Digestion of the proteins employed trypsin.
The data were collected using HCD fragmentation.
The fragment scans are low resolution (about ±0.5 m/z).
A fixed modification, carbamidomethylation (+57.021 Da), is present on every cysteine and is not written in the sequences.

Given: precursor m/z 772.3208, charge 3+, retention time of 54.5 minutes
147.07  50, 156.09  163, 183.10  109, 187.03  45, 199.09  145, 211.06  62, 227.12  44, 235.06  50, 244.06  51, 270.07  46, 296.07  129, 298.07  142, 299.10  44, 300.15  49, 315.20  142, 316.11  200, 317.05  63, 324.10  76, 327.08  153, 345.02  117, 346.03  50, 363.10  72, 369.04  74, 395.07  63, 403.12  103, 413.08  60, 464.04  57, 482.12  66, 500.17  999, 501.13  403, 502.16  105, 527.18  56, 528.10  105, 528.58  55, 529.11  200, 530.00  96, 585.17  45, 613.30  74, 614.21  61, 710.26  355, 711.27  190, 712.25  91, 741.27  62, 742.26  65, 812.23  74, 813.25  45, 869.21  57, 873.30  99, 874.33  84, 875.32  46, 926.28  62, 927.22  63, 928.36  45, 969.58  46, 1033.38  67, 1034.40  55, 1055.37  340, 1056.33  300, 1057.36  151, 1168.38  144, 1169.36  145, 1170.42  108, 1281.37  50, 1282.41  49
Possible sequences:
* ACHCPDAGGELICYQLPGCH: 0.99
Modified residues: only the fixed ones | Molecular formula: C95H143N29O31S4 | Theoretical neutral mass: 2313.9388 Da | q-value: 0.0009 | Measured neutral mass: 2313.941 Da | Specificity: one end was not made by the enzyme
Ions assigned:
156.09,y1
187.03,y3^2
298.07,y2-18
316.11,y2
369.04,b3
528.10,b10^2
529.11,b4
711.27,y6
712.25,y6 M+1
741.27,b6
812.23,b7
813.25,b7 M+1
869.21,b8
874.33,y7
875.32,y7 M+1
926.28,b9
1033.38,y18-18^2
1055.37,b10
1168.38,b11
1281.37,b12
1282.41,b12 M+1